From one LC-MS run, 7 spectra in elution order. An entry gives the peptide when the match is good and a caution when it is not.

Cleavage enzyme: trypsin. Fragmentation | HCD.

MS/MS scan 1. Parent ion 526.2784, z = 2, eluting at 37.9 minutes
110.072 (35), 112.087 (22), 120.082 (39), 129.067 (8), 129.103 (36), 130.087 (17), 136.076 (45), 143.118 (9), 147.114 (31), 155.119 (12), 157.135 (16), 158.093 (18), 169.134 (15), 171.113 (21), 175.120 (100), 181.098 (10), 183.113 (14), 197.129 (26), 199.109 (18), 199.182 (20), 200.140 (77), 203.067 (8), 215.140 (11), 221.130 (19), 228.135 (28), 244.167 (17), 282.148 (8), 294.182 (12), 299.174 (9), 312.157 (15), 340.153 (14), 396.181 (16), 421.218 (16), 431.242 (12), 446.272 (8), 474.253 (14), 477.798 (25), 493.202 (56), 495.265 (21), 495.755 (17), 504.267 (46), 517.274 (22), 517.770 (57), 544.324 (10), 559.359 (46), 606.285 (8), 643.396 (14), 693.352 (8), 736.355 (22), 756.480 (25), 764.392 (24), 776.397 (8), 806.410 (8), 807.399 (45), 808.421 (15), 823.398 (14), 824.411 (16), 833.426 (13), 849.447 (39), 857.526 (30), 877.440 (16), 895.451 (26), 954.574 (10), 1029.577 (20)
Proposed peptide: NLAGDIIGTR plus a sodium ion in place of a proton (+21.982 Da), site not determined
Match probability: 90%
Identified fragments:
110.072 35 none
112.087 22 immonium R-NH3
120.082 39 none
129.067 8 none
129.103 36 none
130.087 17 none
136.076 45 none
143.118 9 none
147.114 31 none
155.119 12 none
157.135 16 none
158.093 18 y1-NH3
169.134 15 none
171.113 21 none
175.120 100 y1
181.098 10 none
183.113 14 none
197.129 26 none
199.109 18 none
199.182 20 none
200.140 77 a2
203.067 8 none
215.140 11 none
221.130 19 none
228.135 28 b2
244.167 17 none
282.148 8 b3-NH3
294.182 12 none
299.174 9 b3
312.157 15 none
340.153 14 none
396.181 16 none
421.218 16 none
431.242 12 none
446.272 8 y4
474.253 14 none
477.798 25 none
493.202 56 b5
495.265 21 none
495.755 17 none
504.267 46 none
517.274 22 precursor-H2O++
517.770 57 precursor-NH3++
544.324 10 none
559.359 46 y5
606.285 8 b6
643.396 14 none
693.352 8 none
736.355 22 y7-NH3
756.480 25 none
764.392 24 none
776.397 8 b8
806.410 8 y8-H2O
807.399 45 y8-NH3
808.421 15 none
823.398 14 none
824.411 16 y8
833.426 13 none
849.447 39 a9
857.526 30 none
877.440 16 b9
895.451 26 none
954.574 10 none
1029.577 20 none

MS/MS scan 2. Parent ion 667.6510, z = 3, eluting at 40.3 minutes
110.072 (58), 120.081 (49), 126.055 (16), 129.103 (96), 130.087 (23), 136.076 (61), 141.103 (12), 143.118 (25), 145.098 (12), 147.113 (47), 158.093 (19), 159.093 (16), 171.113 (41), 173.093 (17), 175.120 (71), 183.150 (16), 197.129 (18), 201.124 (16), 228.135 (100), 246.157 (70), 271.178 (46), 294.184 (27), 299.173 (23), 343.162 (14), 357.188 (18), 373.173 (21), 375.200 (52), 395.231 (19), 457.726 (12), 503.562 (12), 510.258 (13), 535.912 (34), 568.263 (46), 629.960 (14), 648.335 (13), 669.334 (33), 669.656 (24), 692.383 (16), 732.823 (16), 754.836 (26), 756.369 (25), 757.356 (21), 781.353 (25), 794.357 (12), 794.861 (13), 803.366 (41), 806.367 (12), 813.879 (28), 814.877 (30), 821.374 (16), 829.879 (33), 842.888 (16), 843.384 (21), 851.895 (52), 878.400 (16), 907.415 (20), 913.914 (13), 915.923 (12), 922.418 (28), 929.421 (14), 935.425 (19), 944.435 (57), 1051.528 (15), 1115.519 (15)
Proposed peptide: IGGAPPPSGGLPGTLNSDEAR, carrying a calcium ion in place of two protons (+37.947 Da) at an undetermined site
Match probability: 40%
Competing matches: anything else [60%]
Identified fragments:
110.072 58 none
120.081 49 none
126.055 16 none
129.103 96 none
130.087 23 none
136.076 61 none
141.103 12 none
143.118 25 a2
145.098 12 none
147.113 47 none
158.093 19 y1-NH3
159.093 16 none
171.113 41 b2
173.093 17 none
175.120 71 y1
183.150 16 none
197.129 18 none
201.124 16 none
228.135 100 b3
246.157 70 y2
271.178 46 a4
294.184 27 none
299.173 23 b4
343.162 14 none
357.188 18 y3-H2O
373.173 21 none
375.200 52 y3
395.231 19 none
457.726 12 none
503.562 12 none
510.258 13 none
535.912 34 none
568.263 46 none
629.960 14 y20+++
648.335 13 none
669.334 33 none
669.656 24 none
692.383 16 none
732.823 16 none
754.836 26 y15++
756.369 25 none
757.356 21 none
781.353 25 none
794.357 12 y16-H2O++
794.861 13 y16-H2O++ M+1
803.366 41 y16++
806.367 12 none
813.879 28 none
814.877 30 none
821.374 16 none
829.879 33 none
842.888 16 y17-H2O++
843.384 21 y17-NH3++
851.895 52 y17++
878.400 16 y18-H2O++
907.415 20 y19-NH3++
913.914 13 none
915.923 12 y19++
922.418 28 none
929.421 14 none
935.425 19 y20-H2O++
944.435 57 y20++
1051.528 15 none
1115.519 15 none

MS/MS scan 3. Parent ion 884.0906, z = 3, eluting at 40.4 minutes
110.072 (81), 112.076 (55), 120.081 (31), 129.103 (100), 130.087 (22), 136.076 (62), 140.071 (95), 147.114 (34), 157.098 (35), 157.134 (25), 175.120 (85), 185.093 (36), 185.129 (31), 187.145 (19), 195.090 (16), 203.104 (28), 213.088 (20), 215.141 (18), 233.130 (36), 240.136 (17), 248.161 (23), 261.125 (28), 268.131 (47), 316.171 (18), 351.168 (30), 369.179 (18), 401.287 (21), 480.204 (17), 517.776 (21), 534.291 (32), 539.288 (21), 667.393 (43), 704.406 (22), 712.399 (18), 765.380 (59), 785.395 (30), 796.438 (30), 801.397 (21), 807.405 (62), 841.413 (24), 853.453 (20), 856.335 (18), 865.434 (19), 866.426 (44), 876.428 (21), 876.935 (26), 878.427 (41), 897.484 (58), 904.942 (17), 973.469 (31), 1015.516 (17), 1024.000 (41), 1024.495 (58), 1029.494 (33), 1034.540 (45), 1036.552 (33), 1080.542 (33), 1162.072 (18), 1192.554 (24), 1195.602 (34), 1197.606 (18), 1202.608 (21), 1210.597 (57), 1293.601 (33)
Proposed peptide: no peptide assigned

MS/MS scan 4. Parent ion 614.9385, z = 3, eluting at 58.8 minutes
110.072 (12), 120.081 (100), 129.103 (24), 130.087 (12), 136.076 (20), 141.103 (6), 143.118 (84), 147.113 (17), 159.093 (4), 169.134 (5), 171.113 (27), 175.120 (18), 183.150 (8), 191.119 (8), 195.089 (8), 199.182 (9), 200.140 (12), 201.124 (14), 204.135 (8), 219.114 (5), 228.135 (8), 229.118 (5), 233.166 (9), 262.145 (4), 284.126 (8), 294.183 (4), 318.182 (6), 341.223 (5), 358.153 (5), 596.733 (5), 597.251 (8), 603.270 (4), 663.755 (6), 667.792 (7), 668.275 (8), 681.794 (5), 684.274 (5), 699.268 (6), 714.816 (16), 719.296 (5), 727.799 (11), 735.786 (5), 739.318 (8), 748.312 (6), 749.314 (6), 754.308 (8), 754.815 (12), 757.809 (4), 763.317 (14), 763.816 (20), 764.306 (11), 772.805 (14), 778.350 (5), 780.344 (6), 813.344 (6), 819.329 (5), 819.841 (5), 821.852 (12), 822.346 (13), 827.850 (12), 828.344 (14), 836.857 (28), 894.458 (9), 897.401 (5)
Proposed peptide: AVFASGSPFPSFEYNGK + a calcium ion in place of two protons (+37.947 Da) (site open)
Match probability: 40%
Competing matches: anything else [60%]
Identified fragments:
110.072 12 none
120.081 100 immonium F
129.103 24 y1-H2O
130.087 12 y1-NH3
136.076 20 immonium Y
141.103 6 none
143.118 84 a2
147.113 17 y1
159.093 4 none
169.134 5 none
171.113 27 b2
175.120 18 none
183.150 8 none
191.119 8 internal FA-CO
195.089 8 none
199.182 9 none
200.140 12 none
201.124 14 none
204.135 8 y2
219.114 5 internal FA
228.135 8 none
229.118 5 none
233.166 9 none
262.145 4 none
284.126 8 none
294.183 4 none
318.182 6 b3
341.223 5 none
358.153 5 none
596.733 5 none
597.251 8 none
603.270 4 none
663.755 6 none
667.792 7 none
668.275 8 none
681.794 5 none
684.274 5 none
699.268 6 none
714.816 16 none
719.296 5 y13-NH3++
727.799 11 y13++
735.786 5 none
739.318 8 none
748.312 6 none
749.314 6 none
754.308 8 y14-H2O++
754.815 12 y14-NH3++
757.809 4 none
763.317 14 y14++
763.816 20 y14++ M+1
764.306 11 none
772.805 14 none
778.350 5 none
780.344 6 none
813.344 6 none
819.329 5 none
819.841 5 none
821.852 12 none
822.346 13 none
827.850 12 y15-H2O++
828.344 14 y15-NH3++
836.857 28 y15++
894.458 9 none
897.401 5 none

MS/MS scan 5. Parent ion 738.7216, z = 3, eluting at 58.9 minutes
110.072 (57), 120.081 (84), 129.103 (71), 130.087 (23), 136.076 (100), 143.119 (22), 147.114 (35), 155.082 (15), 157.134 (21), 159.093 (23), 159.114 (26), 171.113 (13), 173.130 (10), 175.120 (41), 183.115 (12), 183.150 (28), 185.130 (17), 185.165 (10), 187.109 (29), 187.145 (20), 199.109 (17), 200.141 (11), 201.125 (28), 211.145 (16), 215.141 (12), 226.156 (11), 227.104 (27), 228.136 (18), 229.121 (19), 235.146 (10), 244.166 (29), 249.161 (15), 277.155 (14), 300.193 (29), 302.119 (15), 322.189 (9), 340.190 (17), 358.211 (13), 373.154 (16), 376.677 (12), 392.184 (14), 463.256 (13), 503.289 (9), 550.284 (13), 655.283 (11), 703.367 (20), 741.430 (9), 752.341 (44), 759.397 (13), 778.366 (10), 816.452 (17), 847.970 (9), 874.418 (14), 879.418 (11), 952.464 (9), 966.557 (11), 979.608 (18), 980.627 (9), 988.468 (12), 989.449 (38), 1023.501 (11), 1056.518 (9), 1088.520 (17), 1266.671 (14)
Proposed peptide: no confident match

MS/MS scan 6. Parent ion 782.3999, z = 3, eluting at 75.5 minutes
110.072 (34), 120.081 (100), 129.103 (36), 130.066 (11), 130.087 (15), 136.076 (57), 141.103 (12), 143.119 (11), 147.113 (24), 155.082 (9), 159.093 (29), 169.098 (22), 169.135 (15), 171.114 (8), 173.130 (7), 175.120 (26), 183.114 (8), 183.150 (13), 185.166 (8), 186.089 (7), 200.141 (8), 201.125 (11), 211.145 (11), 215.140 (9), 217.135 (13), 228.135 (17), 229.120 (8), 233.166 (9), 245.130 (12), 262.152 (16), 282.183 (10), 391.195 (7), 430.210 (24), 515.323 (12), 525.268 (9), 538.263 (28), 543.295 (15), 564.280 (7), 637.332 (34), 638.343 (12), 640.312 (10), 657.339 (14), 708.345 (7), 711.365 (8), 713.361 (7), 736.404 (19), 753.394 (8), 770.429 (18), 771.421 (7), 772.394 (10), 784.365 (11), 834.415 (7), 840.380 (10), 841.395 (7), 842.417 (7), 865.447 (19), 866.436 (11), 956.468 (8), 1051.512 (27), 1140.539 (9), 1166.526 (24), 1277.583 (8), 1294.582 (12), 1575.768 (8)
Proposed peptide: no confident match

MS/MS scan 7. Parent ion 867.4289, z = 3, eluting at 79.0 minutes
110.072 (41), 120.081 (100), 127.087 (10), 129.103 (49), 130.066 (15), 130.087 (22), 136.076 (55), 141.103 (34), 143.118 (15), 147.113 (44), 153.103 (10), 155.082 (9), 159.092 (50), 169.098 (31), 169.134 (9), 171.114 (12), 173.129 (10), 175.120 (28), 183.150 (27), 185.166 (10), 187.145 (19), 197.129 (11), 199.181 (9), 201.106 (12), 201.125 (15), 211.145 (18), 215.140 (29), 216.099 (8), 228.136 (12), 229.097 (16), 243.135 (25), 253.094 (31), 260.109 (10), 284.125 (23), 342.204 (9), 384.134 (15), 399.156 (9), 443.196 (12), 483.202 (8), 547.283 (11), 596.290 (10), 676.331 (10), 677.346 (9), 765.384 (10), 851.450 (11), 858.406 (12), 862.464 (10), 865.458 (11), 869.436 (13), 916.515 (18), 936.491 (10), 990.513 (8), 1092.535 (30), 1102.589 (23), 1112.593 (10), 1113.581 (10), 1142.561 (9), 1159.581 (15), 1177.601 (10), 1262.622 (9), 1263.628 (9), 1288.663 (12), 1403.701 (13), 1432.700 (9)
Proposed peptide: IEVLLGSDDGGLAFVPGNFSVSAGEK, carrying a sodium ion in place of a proton (+21.982 Da) at an undetermined site
Match probability: 40%
Competing matches: anything else [60%]
Identified fragments:
110.072 41 none
120.081 100 immonium F
127.087 10 none
129.103 49 y1-H2O
130.066 15 y2-NH3++
130.087 22 y1-NH3
136.076 55 none
141.103 34 none
143.118 15 none
147.113 44 y1
153.103 10 none
155.082 9 none
159.092 50 none
169.098 31 none
169.134 9 none
171.114 12 none
173.129 10 none
175.120 28 none
183.150 27 none
185.166 10 none
187.145 19 none
197.129 11 none
199.181 9 none
201.106 12 none
201.125 15 none
211.145 18 none
215.140 29 a2
216.099 8 internal SAG
228.136 12 internal GGL
229.097 16 none
243.135 25 b2
253.094 31 none
260.109 10 none
284.125 23 none
342.204 9 b3
384.134 15 none
399.156 9 none
443.196 12 none
483.202 8 none
547.283 11 none
596.290 10 none
676.331 10 none
677.346 9 y7
765.384 10 none
851.450 11 none
858.406 12 none
862.464 10 none
865.458 11 none
869.436 13 none
916.515 18 none
936.491 10 none
990.513 8 none
1092.535 30 y11
1102.589 23 none
1112.593 10 none
1113.581 10 none
1142.561 9 none
1159.581 15 none
1177.601 10 none
1262.622 9 b13
1263.628 9 b13 M+1
1288.663 12 none
1403.701 13 none
1432.700 9 none